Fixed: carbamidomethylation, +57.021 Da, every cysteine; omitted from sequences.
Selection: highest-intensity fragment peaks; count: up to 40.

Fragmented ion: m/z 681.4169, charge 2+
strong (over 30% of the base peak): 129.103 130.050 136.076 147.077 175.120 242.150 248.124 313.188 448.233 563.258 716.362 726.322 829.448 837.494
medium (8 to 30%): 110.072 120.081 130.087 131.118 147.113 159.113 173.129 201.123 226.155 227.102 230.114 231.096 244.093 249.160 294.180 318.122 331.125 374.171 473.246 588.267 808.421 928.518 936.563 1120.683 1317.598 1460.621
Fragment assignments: 837.494 y7 | 313.188 b3 | 242.150 b2 | 175.120 y1 | 110.072 Imm-H | 1120.683 y10 | 936.563 y8
Peptide candidates:
- IQALVPTILTHR (prob. 90%)
PTMs: none; Formula: C62H108N18O16; Monoisotopic mass: 1360.8191 Da; Error: +0.1 ppm; Bonds covered: 5 of 11; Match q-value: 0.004; Residues the ladder does not order: I1-Q2, P6-H11

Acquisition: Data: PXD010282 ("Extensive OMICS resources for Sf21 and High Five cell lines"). Species in the dataset: Spodoptera frugiperda and Trichoplusia ni. Conditions of this sample: strain: Sf21; material: cells; extract: tryptic peptides, high pH reversed-phase prefractionated; method: MaxQuant Andromeda peak list, HCD FTMS. The peptides result from digestion with trypsin. Charge deconvolution was applied to those fragments whose charge was readable.